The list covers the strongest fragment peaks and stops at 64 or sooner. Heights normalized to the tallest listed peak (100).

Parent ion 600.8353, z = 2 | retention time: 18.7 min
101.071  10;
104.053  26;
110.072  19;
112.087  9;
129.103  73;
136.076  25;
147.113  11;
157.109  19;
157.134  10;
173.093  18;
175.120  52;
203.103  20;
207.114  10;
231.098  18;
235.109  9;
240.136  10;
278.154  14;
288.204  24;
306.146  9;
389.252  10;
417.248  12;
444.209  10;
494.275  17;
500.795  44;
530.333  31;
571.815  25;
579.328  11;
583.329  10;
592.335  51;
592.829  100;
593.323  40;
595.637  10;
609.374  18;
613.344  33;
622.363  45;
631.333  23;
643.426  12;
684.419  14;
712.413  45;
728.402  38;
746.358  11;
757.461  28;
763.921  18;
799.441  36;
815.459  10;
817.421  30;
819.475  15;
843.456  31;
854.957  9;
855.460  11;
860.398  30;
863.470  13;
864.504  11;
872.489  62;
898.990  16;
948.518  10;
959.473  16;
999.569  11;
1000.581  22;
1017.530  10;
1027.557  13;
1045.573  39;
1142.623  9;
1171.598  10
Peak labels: y1 = 175.120; y2 = 288.204; y3 = 417.248; y4 = 530.333; y6 = 757.461; y7 = 872.489; y8 = 1000.581; y8²⁺ = 500.795; b4 = 444.209; y1-H2O = 157.109; y7-NH3 = 855.460; a2 = 173.093; R-NH3 immonium = 112.087
Interpretation: AEKDNIIELR
Reliability: very high
PTMs: none
Formula: C51H89N15O18
Theoretical neutral mass: 1199.6510 Da
Mass error: +4.2 ppm
Cleavages seen: 7 of 9
Protein: Spermidine/putrescine import ATP-binding protein PotA (potA, Q72FW5)
Location: 2-11
Residues the ladder does not order: A1-E2, N5-I6
Another precursor seems to contribute: RLNATGVMVNDHTAFR, 3+, precursor 601.31. Ions: y4 = 494.275; b6 = 613.344; y5 = 631.333; b7 = 712.413; y6 = 746.358; b8 = 843.456; y8 = 959.473; b11 = 1171.598

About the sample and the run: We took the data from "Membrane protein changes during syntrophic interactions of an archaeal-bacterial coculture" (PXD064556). The study's record names Nitratidesulfovibrio vulgaris str. Hildenborough and Methanococcus maripaludis S2. Proteins were subjected to digestion with trypsin. Spectra were recorded on Orbitrap Exploris 480 using HCD fragmentation.